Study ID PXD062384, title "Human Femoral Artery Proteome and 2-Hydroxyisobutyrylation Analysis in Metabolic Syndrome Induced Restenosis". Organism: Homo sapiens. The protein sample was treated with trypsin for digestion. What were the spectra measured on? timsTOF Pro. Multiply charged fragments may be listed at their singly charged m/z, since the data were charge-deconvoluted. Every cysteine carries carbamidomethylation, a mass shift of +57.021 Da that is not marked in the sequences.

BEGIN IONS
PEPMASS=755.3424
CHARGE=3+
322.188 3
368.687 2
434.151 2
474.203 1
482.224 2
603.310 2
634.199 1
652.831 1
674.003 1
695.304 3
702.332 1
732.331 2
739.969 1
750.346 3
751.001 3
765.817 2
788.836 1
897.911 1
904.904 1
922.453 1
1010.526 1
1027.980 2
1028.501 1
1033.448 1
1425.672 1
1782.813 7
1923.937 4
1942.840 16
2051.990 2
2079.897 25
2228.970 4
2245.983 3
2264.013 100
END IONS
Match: AIHCPRPHDFEN(-nh3)GEYWPR
Confidence: 0.35
Observed mass: 2263.005 Da
Fragment assignments: parent at 2264.013 | y16 at 2079.897 | y15 at 1942.840 | y14 at 1782.813 | y5 at 750.346 | b3 at 322.188 | y4-H2O at 603.310 | b4 at 482.224 | y8 at 1033.448